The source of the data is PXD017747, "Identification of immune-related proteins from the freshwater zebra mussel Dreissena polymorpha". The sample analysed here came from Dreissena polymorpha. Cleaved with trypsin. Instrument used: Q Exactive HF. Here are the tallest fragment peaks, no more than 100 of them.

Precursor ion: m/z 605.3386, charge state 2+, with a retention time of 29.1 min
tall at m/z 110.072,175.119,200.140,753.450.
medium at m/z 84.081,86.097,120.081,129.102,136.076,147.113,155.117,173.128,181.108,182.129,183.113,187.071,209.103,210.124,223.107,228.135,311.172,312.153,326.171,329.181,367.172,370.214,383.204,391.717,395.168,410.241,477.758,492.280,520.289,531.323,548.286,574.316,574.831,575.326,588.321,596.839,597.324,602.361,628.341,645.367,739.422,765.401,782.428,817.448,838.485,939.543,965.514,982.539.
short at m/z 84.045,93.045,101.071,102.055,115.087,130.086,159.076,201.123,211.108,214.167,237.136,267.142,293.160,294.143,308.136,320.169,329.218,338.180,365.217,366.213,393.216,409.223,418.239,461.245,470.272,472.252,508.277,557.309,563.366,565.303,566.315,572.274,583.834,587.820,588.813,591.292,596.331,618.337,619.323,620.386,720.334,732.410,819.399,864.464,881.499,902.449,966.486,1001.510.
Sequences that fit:
- QVTVHALK(carb)DR, very likely
Molecular formula: C51H88N18O16
Precursor mass error: +0.1 ppm
Intensity explained: 48%
Bond coverage: 6 of 9
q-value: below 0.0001
Source protein: Filamin-A (DPMN_032751, A0A9D4RKE0)
Protein's organism: Dreissena polymorpha
What each peak is: 84.045 is imm(Q-NH3), 86.097 is imm(L/I), 101.071 is a1+, 110.072 is imm(H), 173.128 is int VT-CO, 175.119 is y1+, 181.108 is int HA-CO, 183.113 is int VT-H2O, 200.140 is a2+, 201.123 is int VT, 209.103 is int HA, 210.124 is b2-H2O+, 211.108 is b2-NH3+, 228.135 is b2+, 237.136 is int VH, 311.172 is b3-H2O+, 312.153 is b3-NH3+, 320.169 is int TVH-H2O, 329.181 is b3+, 338.180 is int TVH, 366.213 is b7-H2O++, 383.204 is y6-NH3++, 391.717 is y6++, 410.241 is b4-H2O+, 461.245 is y3+, 548.286 is b5-NH3+, 557.309 is y4-NH3+, 565.303 is b5+, 596.331 is precursor-H2O++, 618.337 is b6-H2O+, 619.323 is b6-NH3+, 628.341 is y5-NH3+, 645.367 is y5+, 732.410 is b7-NH3+, 765.401 is y6-NH3+, 782.428 is y6+, 864.464 is y7-NH3+, 881.499 is y7+, 965.514 is y8-NH3+, 982.539 is y8+